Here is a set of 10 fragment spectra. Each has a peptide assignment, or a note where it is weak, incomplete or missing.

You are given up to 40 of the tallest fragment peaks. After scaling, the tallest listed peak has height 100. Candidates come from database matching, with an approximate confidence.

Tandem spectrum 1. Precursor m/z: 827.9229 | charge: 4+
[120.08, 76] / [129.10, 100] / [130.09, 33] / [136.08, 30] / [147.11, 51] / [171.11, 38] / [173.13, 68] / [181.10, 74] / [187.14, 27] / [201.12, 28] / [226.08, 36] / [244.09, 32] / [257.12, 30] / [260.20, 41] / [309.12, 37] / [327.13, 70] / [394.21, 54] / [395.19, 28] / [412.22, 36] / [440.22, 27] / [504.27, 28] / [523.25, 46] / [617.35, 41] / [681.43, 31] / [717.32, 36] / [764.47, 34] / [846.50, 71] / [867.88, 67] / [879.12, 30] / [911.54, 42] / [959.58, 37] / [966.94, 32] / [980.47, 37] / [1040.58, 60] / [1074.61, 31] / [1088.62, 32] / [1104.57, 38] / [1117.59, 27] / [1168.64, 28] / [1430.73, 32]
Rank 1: none found
Observed mass: 3307.662 Da

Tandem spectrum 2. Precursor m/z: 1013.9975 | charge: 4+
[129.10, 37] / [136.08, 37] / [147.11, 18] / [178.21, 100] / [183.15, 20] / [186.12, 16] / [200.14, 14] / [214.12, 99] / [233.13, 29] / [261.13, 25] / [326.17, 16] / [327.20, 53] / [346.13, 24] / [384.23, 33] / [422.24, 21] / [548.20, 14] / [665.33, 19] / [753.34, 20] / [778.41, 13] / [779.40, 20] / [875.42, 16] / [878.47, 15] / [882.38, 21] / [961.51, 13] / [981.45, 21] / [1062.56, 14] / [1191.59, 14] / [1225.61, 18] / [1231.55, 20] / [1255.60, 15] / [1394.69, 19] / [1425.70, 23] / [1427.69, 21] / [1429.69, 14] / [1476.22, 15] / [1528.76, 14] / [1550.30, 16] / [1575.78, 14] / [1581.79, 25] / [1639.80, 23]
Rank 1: not identified
Observed mass: 4051.961 Da

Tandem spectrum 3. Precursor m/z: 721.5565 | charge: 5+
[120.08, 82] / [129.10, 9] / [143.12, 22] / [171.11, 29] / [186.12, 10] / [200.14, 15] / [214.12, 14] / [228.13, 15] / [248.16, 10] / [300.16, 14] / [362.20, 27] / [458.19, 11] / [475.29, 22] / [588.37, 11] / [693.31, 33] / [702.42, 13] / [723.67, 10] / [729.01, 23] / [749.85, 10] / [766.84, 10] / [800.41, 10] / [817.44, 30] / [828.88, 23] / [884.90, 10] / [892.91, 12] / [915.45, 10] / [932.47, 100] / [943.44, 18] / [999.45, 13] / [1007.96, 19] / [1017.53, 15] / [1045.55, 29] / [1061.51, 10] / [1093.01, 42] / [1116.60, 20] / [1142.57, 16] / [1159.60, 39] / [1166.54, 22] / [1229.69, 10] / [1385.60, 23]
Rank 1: VAETQSAIPGHSQHHM(ox)GTAIDFINIDDNLLNTK
Conf.: almost certain
Monoisotopic mass: 3602.7424 Da
Error: +1.0 ppm
Observed mass: 3602.746 Da
Peak labels: y2 = 248.16, y3 = 362.20, y4 = 475.29, y5 = 588.37, y6 = 702.42, y7 = 817.44, y8 = 932.47, y9 = 1045.55, y10 = 1159.60, b2 = 171.11, b3 = 300.16, b8 = 800.41, b17++ = 892.91, b18++ = 943.44, b21++ = 1093.01, b21+++ = 729.01, b22++ = 1166.54, y1-H2O = 129.10, y8-NH3 = 915.45, y10-NH3 = 1142.57, a2 = 143.12, internal-IN-CO = 200.14, internal-IN = 228.13, internal-NIDD = 458.19, imm. F = 120.08

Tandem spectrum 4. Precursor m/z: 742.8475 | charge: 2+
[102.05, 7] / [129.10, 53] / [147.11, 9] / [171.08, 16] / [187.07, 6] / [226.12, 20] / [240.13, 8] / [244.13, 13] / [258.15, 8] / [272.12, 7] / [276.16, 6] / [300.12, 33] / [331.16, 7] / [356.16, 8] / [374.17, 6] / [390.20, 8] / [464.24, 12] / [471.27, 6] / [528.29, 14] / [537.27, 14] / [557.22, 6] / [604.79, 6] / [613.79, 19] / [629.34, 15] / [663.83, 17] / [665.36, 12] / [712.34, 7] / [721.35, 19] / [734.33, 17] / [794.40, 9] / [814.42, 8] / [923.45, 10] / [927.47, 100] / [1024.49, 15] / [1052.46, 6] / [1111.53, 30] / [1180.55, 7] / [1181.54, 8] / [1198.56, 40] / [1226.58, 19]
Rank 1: (ac)-DKSSTEEKFNEK selected as M+1
Conf.: almost certain
Monoisotopic mass: 1482.6838 Da
Observed mass: 1483.680 Da (M+1 peak)
Peak labels: y1 = 147.11, y2 = 276.16, y3 = 390.20, y4 = 537.27, y5 = 665.36, y6 = 794.40, y7 = 923.45, y8 = 1024.49, y9 = 1111.53, y10 = 1198.56, y11++ = 663.83, y1-H2O = 129.10, y10-H2O = 1180.55, y10-NH3 = 1181.54, a2 = 258.15, imm. E = 102.05

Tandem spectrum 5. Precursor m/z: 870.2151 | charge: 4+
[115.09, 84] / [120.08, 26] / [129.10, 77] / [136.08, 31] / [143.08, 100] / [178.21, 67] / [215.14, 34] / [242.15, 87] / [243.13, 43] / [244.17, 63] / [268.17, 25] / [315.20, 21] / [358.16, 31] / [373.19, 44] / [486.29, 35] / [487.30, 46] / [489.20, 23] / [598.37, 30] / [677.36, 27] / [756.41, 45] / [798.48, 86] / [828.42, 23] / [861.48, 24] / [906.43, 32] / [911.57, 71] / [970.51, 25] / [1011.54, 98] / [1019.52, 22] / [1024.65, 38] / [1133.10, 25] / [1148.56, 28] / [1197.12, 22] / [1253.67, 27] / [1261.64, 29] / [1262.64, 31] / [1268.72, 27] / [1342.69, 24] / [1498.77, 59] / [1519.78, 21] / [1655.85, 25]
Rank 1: unknown
Observed mass: 3476.831 Da

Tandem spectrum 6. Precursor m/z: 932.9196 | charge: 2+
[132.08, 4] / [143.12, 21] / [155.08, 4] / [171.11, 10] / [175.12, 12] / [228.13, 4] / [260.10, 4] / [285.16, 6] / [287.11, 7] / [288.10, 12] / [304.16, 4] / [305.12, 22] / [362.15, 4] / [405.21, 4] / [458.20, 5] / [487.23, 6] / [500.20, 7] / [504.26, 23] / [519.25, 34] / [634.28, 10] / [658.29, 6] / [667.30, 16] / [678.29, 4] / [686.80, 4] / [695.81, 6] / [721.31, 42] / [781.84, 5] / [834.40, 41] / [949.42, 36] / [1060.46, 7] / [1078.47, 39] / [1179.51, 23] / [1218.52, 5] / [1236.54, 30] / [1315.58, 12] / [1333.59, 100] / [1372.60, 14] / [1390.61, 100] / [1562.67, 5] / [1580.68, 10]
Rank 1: unassigned
Observed mass: 1863.825 Da

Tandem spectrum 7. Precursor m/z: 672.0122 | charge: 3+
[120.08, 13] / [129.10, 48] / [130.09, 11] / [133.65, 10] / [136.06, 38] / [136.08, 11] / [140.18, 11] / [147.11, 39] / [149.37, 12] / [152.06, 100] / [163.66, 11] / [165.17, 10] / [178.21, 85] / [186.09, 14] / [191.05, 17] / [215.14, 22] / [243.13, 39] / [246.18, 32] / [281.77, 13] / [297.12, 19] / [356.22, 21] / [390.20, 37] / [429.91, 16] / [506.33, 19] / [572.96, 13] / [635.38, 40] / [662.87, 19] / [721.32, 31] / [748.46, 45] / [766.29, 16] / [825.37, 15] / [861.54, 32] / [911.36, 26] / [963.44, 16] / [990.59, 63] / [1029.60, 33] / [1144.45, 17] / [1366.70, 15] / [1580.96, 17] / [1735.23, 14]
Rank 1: (ac)-M(ox)KEYGN(deam)EIELIEFIVK
Conf.: about even
Could also be: (ac)-M(ox)KEYGNEIELIEFIVK selected as M+1 - about even
The extra dalton could be deamidation or an isotope peak.
Observed mass: 2013.015 Da
Peak labels (best match): y1 = 147.11, y2 = 246.18, y4 = 506.33, y5 = 635.38, y6 = 748.46, y7 = 861.54, y8 = 990.59, y1-H2O = 129.10, y1-NH3 = 130.09, b4-NH3++ = 297.12, internal-IEL = 356.22, internal-IEF = 390.20, imm. F = 120.08, imm. Y = 136.08

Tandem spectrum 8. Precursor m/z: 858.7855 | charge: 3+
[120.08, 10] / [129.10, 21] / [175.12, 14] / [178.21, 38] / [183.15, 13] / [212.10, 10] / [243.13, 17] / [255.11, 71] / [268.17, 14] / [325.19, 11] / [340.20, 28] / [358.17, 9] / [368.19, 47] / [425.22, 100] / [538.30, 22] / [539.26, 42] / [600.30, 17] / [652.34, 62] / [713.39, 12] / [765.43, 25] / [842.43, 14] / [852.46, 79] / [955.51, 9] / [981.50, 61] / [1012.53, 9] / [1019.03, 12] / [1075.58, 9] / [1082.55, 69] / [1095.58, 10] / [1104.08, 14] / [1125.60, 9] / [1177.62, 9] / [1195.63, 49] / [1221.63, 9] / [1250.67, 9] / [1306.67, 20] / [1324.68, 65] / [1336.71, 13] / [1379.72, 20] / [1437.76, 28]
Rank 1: (ac)-GGPLGLLENDKIELTESLINSYR selected as M+1
Conf.: almost certain
Monoisotopic mass: 2572.3384 Da
Observed mass: 2573.335 Da (M+1 peak)
Peak labels: y1 = 175.12, y3 = 425.22, y4 = 539.26, y5 = 652.34, y6 = 765.43, y7 = 852.46, y8 = 981.50, y9 = 1082.55, y10 = 1195.63, y11 = 1324.68, y12 = 1437.76, y17++ = 1019.03, y18++ = 1075.58, y19++ = 1104.08, y10-H2O = 1177.62, y11-H2O = 1306.67, y19-NH3++ = 1095.58, internal-LE = 243.13, internal-GPL = 268.17, internal-GPLG = 325.19, internal-NDK = 358.17

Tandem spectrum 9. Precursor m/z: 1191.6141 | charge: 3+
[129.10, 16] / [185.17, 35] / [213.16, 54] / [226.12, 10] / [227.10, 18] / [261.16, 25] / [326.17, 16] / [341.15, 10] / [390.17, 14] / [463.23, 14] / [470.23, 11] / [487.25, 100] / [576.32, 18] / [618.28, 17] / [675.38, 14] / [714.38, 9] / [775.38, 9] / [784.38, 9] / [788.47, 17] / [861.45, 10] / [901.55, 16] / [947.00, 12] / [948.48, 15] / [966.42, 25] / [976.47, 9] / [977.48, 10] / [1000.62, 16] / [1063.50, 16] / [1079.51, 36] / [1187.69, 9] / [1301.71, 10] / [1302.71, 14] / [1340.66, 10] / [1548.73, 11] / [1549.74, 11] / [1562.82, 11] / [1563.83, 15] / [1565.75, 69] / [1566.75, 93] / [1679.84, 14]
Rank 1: unidentified
Observed mass: 3571.820 Da

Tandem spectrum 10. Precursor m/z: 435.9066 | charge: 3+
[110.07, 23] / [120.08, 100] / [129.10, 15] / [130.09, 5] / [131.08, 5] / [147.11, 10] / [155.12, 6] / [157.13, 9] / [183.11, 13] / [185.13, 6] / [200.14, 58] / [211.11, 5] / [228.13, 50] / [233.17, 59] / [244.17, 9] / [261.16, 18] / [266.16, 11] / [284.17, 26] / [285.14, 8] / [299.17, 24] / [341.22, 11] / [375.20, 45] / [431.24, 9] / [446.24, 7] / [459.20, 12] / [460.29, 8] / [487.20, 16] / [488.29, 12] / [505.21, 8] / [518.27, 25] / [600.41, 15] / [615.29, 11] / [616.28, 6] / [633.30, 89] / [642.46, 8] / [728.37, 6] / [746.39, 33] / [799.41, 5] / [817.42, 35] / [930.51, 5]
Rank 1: FINLAIN(deam)SFHK selected as M+1
Conf.: almost certain
Monoisotopic mass: 1303.6925 Da
Observed mass: 1304.698 Da (M+1 peak)
Peak labels: y1 = 147.11, y2 = 284.17, y3 = 431.24, y4 = 518.27, y5 = 633.30, y6 = 746.39, y7 = 817.42, y8 = 930.51, b2 = 261.16, b3 = 375.20, b4 = 488.29, y1-H2O = 129.10, y1-NH3 = 130.09, y2-H2O = 266.16, y5-H2O = 615.29, y6-H2O = 728.37, y7-H2O = 799.41, a2 = 233.17, a4 = 460.29, internal-LA-CO = 157.13, internal-LA = 185.13, internal-IN-CO = 200.14, internal-IN = 228.13, internal-FH = 285.14, internal-NLA = 299.17, internal-INL = 341.22, internal-N(deam)SFH = 487.20, imm. H = 110.07, imm. F = 120.08

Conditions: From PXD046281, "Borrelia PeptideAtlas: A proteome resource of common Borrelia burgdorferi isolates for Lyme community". The sample analysed here came from Borreliella burgdorferi. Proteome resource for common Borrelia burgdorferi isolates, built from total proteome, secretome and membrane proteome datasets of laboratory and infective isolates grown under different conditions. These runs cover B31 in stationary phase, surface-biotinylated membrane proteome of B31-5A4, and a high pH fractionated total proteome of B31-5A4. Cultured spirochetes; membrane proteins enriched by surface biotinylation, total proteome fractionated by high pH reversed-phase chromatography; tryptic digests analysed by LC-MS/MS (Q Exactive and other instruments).